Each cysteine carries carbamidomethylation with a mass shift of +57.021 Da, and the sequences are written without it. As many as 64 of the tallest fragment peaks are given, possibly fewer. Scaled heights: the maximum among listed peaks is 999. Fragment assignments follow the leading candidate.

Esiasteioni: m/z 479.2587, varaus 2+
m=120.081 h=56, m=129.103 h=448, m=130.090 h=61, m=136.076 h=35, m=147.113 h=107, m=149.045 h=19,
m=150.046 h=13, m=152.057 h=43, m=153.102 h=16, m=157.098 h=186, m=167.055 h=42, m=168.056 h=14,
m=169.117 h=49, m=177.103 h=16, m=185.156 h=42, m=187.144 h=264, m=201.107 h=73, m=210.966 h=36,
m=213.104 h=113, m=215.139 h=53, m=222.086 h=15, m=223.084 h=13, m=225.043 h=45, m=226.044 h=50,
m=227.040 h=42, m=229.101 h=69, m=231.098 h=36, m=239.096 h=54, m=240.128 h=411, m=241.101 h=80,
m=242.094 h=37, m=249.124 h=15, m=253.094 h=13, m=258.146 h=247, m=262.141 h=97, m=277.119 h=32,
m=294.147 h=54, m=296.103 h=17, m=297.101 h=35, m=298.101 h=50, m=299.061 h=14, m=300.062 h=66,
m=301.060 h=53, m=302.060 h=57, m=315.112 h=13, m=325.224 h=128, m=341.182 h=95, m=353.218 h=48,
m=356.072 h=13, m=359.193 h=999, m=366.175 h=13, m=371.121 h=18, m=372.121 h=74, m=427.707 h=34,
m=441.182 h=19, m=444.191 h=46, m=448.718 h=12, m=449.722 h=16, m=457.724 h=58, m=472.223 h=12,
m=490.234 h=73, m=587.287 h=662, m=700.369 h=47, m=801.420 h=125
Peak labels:
a2 129.103
y1 147.113
b2 157.098
int TI-CO 187.144
int PM-CO 201.107
int TI 215.139
int PM 229.101
b3 258.146
y2 262.141
y5++ 294.147
y3-H2O 341.182
b4-H2O 353.218
y3 359.193
int PMPD 441.182
y4-H2O 472.223
y4 490.234
y5 587.287
y6 700.369
y7 801.420
Best candidate: GVTIPMPDK (very high, 99%)
Formula: C42H72N10O13S
Calculated mass: 956.5001 Da
Backbone bonds with an ion: 7 of 8
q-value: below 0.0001
Protein match: Lipoprotein, hypothetical (BruAb1_0508, Q57EN5)
Protein's organism: Brucella abortus
Observed mass: 956.503 Da
Order not fixed by the main ion series: G1-V2

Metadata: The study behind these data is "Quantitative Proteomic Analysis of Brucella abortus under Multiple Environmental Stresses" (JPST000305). Species: Brucella abortus. The sample: strain: 104-M; material: cells. Cleaved with trypsin. The instrument was Q Exactive.